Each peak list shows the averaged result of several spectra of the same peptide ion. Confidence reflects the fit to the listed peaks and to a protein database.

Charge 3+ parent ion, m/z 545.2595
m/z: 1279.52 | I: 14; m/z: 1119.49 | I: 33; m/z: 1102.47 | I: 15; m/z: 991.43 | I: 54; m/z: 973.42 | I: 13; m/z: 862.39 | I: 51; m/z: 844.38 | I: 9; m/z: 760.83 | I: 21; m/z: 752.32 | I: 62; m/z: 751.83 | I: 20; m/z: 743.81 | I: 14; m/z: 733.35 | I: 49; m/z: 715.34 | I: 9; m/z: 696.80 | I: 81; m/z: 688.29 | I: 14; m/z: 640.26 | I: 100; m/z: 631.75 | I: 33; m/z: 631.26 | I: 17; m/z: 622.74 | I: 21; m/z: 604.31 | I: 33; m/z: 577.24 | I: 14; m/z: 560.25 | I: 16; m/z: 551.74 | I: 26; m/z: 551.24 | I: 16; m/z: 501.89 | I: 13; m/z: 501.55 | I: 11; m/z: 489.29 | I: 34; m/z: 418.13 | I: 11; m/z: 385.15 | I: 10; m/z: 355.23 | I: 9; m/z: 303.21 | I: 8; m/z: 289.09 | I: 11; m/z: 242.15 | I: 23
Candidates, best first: {"LQIC(+57.02)QEEEDWKR": 0.99}
Mods: carbamidomethylation on C4
Elemental formula: C69H108N20O24S
Backbone bonds with an ion: 10 of 11
Matched peaks:
- 242.15: b2
- 289.09: internal C(+57.02)Q
- 303.21: y2
- 355.23: b3
- 418.13: internal C(+57.02)QE
- 489.29: y3
- 551.24: y8-H2O^2
- 551.74: y8-NH3^2
- 560.25: y8^2
- 604.31: y4
- 631.26: y9-H2O^2
- 631.75: y9-NH3^2
- 640.26: y9^2
- 688.29: y10-NH3^2
- 696.80: y10^2
- 715.34: y5-H2O
- 733.35: y5
- 751.83: y11-H2O^2
- 752.32: y11-NH3^2
- 760.83: y11^2
- 844.38: y6-H2O
- 862.39: y6
- 973.42: y7-H2O
- 991.43: y7
- 1102.47: y8-NH3
- 1119.49: y8
- 1279.52: y9

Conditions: The sample was taken from Zea mays. MS/MS fragmentation: CID.